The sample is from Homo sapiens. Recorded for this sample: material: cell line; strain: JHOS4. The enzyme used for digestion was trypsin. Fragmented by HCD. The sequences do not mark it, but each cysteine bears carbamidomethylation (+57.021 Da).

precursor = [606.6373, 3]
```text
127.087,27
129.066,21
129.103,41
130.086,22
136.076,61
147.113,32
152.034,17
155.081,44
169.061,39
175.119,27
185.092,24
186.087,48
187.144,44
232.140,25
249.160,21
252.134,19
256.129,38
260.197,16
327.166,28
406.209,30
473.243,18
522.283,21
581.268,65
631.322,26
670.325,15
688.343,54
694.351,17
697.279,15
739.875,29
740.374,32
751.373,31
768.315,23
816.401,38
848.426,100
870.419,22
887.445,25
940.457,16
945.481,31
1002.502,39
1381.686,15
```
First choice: GQPGPPGPQGPPGIGYEGR [near certain]
Elemental formula: C80H120N24O25
Calculated mass: 1816.8856 Da
Protein: Collagen alpha-1(XVIII) chain (COL18A1, P39060)
Neutral mass: 1816.890 Da
What each peak is:
```text
127.087,27 (internal PG-CO)
129.066,21 (?)
129.103,41 (?)
130.086,22 (?)
136.076,61 (immonium Y)
147.113,32 (?)
152.034,17 (?)
155.081,44 (internal PG)
169.061,39 (b2-NH3+)
175.119,27 (y1+)
185.092,24 (?)
186.087,48 (b2+)
187.144,44 (?)
232.140,25 (y2+)
249.160,21 (?)
252.134,19 (internal PGP)
256.129,38 (?)
260.197,16 (?)
327.166,28 (?)
406.209,30 (internal PGPPG)
473.243,18 (y9++)
522.283,21 (?)
581.268,65 (y5+)
631.322,26 (?)
670.325,15 (b8-H2O+)
688.343,54 (b8+)
694.351,17 (y6+)
697.279,15 (?)
739.875,29 (y15++)
740.374,32 (y15++ 13C)
751.373,31 (y7+)
768.315,23 (?)
816.401,38 (b9+)
848.426,100 (y8+)
870.419,22 (?)
887.445,25 (?)
940.457,16 (?)
945.481,31 (y9+)
1002.502,39 (y10+)
1381.686,15 (y14+)
```